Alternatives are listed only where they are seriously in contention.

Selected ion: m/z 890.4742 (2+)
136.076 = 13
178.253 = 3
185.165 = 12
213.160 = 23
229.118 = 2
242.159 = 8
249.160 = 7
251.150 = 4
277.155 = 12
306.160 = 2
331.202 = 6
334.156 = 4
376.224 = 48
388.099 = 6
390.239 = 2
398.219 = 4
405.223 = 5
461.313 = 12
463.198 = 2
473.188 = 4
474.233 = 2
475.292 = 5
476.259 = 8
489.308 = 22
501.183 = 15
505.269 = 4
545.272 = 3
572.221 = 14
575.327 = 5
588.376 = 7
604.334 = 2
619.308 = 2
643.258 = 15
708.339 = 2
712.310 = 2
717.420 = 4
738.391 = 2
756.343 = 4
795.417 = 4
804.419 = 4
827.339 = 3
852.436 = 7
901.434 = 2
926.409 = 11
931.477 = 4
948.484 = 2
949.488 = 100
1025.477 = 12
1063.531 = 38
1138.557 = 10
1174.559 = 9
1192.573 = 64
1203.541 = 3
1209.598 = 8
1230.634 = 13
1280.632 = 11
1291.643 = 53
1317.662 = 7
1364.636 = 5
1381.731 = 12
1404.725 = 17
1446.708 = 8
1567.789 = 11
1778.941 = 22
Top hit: LVYLVENPGGYVAYSK[Label:13C(6)15N(2)] (99%)
Molecular formula: C78[13C]6H126N16[15N]2O24 | Error: +0.2 ppm | Backbone bonds with an ion: 13 of 15 | From protein: Transferrin receptor protein 1 (TFRC, P02786) | Position in protein: 209-224 | Organism: Homo sapiens
Labelled peaks: 242.16 -> y2, 405.22 -> y3, 476.26 -> y4, 575.33 -> y5, 738.39 -> y6, 795.42 -> y7, 852.44 -> y8, 949.49 -> y9, 1063.53 -> y10, 1192.57 -> y11, 1291.64 -> y12, 1404.73 -> y13, 1567.79 -> y14, 213.16 -> b2, 376.22 -> b3, 489.31 -> b4, 588.38 -> b5, 717.42 -> b6, 931.48 -> y9-18, 1174.56 -> y11-18, 185.17 -> a2, 461.31 -> a4, 229.12 -> internal-VE, 249.16 -> internal-YL-28, 277.16 -> internal-YL, 474.23 -> internal-PGGYV, 475.29 -> internal-VYLV, 505.27 -> internal-YLVE, 545.27 -> internal-PGGYVA, 136.08 -> immonium Y

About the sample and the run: The specimen is from Homo sapiens. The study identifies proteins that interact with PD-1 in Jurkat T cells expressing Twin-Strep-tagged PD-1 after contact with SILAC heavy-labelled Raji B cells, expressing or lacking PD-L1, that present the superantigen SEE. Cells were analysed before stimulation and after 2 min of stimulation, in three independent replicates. The sample: strain: Jurkat T cells with heavy-labelled Raji B cells; material: PD-1-OST affinity-purified complexes from cell lysate; extract: Strep-Tactin affinity purification. Enzymatic digestion was performed using trypsin. The instrument used was Orbitrap Fusion Lumos. Peaks come from MaxQuant's processed lists, in which most multiply charged fragments are given as 1+.